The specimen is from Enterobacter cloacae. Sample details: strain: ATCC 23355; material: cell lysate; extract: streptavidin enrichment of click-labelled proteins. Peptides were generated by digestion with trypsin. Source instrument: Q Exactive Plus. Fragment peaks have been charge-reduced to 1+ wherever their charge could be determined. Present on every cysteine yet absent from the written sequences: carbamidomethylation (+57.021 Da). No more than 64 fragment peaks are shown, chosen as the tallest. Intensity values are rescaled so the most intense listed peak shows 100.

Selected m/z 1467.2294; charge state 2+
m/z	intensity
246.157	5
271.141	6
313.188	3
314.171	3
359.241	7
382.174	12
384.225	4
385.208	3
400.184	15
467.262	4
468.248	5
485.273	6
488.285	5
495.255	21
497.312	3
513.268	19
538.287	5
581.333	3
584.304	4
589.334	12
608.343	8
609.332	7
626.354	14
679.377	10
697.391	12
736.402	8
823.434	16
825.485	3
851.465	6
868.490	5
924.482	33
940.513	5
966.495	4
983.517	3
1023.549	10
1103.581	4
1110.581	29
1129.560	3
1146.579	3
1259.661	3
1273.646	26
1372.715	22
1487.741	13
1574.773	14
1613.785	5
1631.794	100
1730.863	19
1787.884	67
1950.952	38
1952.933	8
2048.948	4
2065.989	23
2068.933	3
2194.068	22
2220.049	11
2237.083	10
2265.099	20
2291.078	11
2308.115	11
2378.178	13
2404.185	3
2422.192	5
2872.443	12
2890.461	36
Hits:
1) EAAQILAK[+43.0058]DYGVGSDVYSVTSFTELAR (probable)
Mods: carbamylation on K8
Theoretical neutral mass: 2932.4454 Da
Precursor error: -0.4 ppm
Measured neutral mass: 2932.444 Da
Residues whose order the peaks leave open: E1-Q4, A26-R27
Peak labels:
246.157,y2
359.241,y3
488.285,y4
589.334,y5
736.402,y6
823.434,y7
924.482,y8
1023.549,y9
1110.581,y10
1273.646,y11
1372.715,y12
1487.741,y13
1574.773,y14
1631.794,y15
1730.863,y16
1787.884,y17
1950.952,y18
2065.989,y19
2237.083,y20
2308.115,y21
400.184,b4
513.268,b5
626.354,b6
697.391,b7
868.490,b8
983.517,b9
1146.579,b10
1613.785,y15-18
2048.948,y19-17
2220.049,y20-17
2291.078,y21-17
2404.185,y22-17
382.174,b4-18
495.255,b5-18
608.343,b6-18
609.332,b6-17
679.377,b7-18
851.465,b8-17
966.495,b9-17
1129.560,b10-17
485.273,a5
271.141,internal AAQ
313.188,internal AQI
314.171,internal ELA
384.225,internal AAQI